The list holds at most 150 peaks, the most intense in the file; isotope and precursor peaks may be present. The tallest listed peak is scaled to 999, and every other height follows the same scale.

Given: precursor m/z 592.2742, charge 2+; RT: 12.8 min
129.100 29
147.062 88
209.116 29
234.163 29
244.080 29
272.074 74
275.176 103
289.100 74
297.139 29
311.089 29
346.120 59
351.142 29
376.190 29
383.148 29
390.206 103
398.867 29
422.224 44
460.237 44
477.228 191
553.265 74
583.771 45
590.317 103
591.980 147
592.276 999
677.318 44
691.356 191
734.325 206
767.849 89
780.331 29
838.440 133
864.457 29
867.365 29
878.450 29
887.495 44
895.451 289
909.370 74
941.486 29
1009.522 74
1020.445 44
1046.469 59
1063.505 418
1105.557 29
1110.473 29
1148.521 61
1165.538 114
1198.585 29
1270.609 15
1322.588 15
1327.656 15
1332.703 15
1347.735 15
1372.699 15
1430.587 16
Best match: C(pam)NGFTLSDQK
Confidence: confident
Modifications: propionamide on C1
Theoretical neutral mass: 1182.5339 Da
Mass error: -0.1 ppm
Backbone bonds with an ion: 7 of 9
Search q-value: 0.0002
Protein match: [histone H3]-lysine(4) N-trimethyltransferase (smyd1a, A0A8C4F9Y9)
Taxon: Dicentrarchus labrax
Neutral mass: 1182.534 Da
Residues the ladder does not order: C1-N2, Q9-K10
Annotated peaks: b2-NH3 at 272.07, y2 at 275.18, b2 at 289.10, b3 at 346.12, y3 at 390.21, y4 at 477.23, precursor-NH3(2+) at 583.77, y5 at 590.32, precursor(2+) at 592.28, y6 at 691.36, y7 at 838.44, y8 at 895.45, b8 at 909.37

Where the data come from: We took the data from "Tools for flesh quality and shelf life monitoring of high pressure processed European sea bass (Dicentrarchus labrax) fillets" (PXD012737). The biological source of the sample is Dicentrarchus labrax. Sample conditions: run type: pooled QC. Cleavage enzyme: trypsin. Instrument of acquisition: TripleTOF 5600.